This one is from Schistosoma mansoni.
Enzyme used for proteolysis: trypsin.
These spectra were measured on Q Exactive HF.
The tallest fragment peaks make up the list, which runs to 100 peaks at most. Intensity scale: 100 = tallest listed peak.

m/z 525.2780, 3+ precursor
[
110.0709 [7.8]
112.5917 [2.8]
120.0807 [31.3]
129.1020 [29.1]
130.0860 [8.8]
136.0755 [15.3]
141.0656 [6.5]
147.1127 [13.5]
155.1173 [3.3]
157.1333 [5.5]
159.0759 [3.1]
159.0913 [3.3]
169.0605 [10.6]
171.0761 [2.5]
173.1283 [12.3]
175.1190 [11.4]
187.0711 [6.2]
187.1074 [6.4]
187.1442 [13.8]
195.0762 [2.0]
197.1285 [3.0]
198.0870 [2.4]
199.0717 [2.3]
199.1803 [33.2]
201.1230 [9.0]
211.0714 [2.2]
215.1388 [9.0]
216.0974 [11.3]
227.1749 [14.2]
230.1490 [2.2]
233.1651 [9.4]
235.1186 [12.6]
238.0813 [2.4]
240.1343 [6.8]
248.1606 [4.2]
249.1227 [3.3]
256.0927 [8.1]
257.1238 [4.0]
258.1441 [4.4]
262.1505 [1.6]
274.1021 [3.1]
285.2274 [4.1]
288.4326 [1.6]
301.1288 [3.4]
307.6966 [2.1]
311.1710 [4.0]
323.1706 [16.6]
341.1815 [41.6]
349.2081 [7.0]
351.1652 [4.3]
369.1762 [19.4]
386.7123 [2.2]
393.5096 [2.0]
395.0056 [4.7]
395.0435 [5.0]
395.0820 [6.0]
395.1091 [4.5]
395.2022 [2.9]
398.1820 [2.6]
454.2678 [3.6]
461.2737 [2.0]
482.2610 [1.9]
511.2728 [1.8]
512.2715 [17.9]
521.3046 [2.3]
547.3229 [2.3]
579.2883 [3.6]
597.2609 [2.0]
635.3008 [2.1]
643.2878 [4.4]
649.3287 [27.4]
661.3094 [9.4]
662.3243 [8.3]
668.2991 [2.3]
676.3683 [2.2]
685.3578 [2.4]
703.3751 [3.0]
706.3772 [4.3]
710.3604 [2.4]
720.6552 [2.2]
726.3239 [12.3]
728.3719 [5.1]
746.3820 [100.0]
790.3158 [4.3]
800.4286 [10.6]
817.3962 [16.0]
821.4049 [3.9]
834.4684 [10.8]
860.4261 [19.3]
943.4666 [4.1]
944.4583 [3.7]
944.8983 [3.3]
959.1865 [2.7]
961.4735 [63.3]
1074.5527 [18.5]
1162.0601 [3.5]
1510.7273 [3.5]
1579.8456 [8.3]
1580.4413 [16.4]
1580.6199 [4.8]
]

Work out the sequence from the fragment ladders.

The uncharged mass of the precursor at m/z 525.2780 (3+) is 1572.812 Da.

y series | from C-terminus | start H2O + H+ (19.018):
y1 147.1127: +128.0949 = K
y2 248.1606: +101.0479 = T
y3 349.2081: +101.0475 = T
y4 512.2715: +163.0634 = Y
y5 649.3287: +137.0572 = H
y6 746.3820: +97.0533 = P
y7 860.4261: +114.0441 = N
y8 961.4735: +101.0474 = T
y9 1074.5527: +113.0792 = L/I
Difference between MH+ and the last y ion: 499.27 = a stretch that the mass alone does not identify

b ladder, read from the N-terminal end, beginning with a proton (1.007):
b(n) 187.0711: +186.0638 = maybe W, or A + D, or E + G; order not shown
b(n) 274.1021: +87.0310 = S

Across the two ladders, b 274.1021 to the complement of y 1074.5527: 226.17 = tentatively L/I + L/I

From these steps alone: <186.0638>S<226.17>LTNPHYTTK. L stands for leucine or isoleucine, which have the same mass.

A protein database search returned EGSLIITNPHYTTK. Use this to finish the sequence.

186.0638 = EG (calculated 186.064)
226.17 = LI (calculated 226.168)
Its calculated mass is 1572.815 Da, and the precursor gives 1572.812.

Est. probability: 99%
Ions assigned: 110.0709 [H immonium], 129.1020 [y1-H2O], 130.0860 [y1-NH3], 136.0755 [Y immonium], 147.1127 [y1], 159.0759 [a2], 169.0605 [b2-H2O], 173.1283 [SL-CO internal], 187.0711 [b2], 187.1442 [IT-CO internal], 197.1285 [IT-H2O internal], 198.0870 [TN-H2O internal], 199.1803 [LI-CO internal], 201.1230 [SL internal], 215.1388 [IT internal], 216.0974 [TN internal], 227.1749 [LI internal], 230.1490 [y2-H2O], 235.1186 [PH internal], 240.1343 [GSL-H2O internal], 248.1606 [y2], 256.0927 [b3-H2O], 258.1441 [GSL internal], 274.1021 [b3], 301.1288 [HY internal], 349.2081 [y3], 369.1762 [b4-H2O], 398.1820 [PHY internal], 482.2610 [b5-H2O], 512.2715 [y4], 649.3287 [y5], 728.3719 [y6-H2O], 746.3820 [y6], 860.4261 [y7], 943.4666 [y8-H2O], 961.4735 [y8], 1074.5527 [y9]